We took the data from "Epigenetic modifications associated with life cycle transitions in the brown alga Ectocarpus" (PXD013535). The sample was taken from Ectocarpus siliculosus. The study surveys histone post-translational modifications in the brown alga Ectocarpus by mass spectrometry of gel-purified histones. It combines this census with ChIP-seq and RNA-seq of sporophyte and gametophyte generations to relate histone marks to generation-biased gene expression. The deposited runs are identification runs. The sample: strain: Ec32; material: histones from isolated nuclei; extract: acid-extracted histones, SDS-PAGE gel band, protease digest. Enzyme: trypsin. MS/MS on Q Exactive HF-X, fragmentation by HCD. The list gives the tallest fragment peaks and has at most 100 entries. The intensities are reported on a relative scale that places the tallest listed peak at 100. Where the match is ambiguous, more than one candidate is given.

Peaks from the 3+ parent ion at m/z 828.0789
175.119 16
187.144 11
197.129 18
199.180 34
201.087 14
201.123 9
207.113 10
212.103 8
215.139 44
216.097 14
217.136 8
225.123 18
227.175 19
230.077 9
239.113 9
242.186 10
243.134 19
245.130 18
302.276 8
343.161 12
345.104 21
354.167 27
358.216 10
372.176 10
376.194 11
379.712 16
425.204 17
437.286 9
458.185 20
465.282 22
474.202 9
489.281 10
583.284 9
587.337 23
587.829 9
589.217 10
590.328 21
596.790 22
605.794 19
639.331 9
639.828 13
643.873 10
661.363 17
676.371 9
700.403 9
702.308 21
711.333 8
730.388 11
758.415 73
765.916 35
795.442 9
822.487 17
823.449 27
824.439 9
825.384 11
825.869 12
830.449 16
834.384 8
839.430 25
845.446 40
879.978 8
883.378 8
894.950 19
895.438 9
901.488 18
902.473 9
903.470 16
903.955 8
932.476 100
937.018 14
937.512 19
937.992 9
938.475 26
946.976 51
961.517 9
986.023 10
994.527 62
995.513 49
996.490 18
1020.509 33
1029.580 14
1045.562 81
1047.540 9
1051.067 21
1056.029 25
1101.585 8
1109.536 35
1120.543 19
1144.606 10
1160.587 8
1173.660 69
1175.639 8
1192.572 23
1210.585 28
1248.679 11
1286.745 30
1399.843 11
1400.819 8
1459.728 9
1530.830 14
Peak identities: y1 (175.119), a2 (215.139), b2-H2O (225.123), b2 (243.134), b3-H2O (354.167), b3 (372.176), b4-H2O (425.204), y7 (830.449), y15++ (839.430), y16-NH3++ (894.950), y8 (901.488), y17++ (946.976), y18++ (1020.509), y9 (1029.580), y19++ (1056.029), y20++ (1120.543), y10 (1144.606)
Putative IDs:
  ELEAFSQFASDLDKATQNQLAR (prob. 0.99)
Mods: none; Molecular formula: C107H168N30O38; Theoretical neutral mass: 2481.2136 Da; Explained intensity: 20%; Backbone bonds with an ion: 10 of 21; Source protein: ATP synthase subunit alpha, chloroplastic (atpA, D1J797)